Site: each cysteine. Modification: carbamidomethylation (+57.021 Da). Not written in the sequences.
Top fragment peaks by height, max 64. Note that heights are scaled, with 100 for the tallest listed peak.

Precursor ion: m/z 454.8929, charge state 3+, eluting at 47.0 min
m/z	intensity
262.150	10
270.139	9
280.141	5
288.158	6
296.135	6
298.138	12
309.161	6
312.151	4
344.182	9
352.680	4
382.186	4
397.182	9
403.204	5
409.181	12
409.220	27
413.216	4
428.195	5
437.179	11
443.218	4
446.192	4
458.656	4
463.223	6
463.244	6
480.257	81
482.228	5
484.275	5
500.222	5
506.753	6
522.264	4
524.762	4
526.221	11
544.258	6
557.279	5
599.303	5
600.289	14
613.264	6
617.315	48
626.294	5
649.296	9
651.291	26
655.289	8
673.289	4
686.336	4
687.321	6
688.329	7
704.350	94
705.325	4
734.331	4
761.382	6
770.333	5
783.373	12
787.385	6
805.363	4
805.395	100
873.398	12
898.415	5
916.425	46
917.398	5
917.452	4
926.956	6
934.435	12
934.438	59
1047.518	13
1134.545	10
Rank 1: LDSLETSHAFSR
Probability correct: 0.99
Next best: none
Error: -0.5 ppm
Matched intensity: 69%
Bond coverage: 9 of 11
Protein's organism: Schizosaccharomyces pombe
Observed mass: 1361.657 Da
Interpreted peaks: {"y7": 805.395, "y6": 704.350, "y4": 480.257, "y8": 934.438, "y5": 617.315, "y8-H2O": 916.425, "y3": 409.220, "y5-NH3": 600.289, "y9": 1047.518, "b3-H2O": 298.138, "y10": 1134.545, "y2": 262.150, "internal LET": 344.182, "internal TSHA": 397.182, "y4-NH3": 463.223, "y6-NH3": 687.321, "y5^2": 309.161, "internal SHA": 296.135, "a3": 288.158, "y7-H2O": 787.385, "y7^2": 403.204, "y5-H2O": 599.303, "y6-H2O": 686.336, "y6^2": 352.680}

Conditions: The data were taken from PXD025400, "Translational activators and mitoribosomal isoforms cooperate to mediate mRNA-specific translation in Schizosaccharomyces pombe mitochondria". Material from Schizosaccharomyces pombe 927 was analysed. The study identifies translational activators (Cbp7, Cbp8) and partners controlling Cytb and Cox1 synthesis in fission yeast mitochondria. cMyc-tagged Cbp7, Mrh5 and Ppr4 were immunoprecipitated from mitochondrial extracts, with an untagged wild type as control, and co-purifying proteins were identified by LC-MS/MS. Recorded for this sample: material: mitochondria; extract: anti-cMyc immunoprecipitate. The peptides come from proteins digested with trypsin. What were the spectra measured on? timsTOF Pro.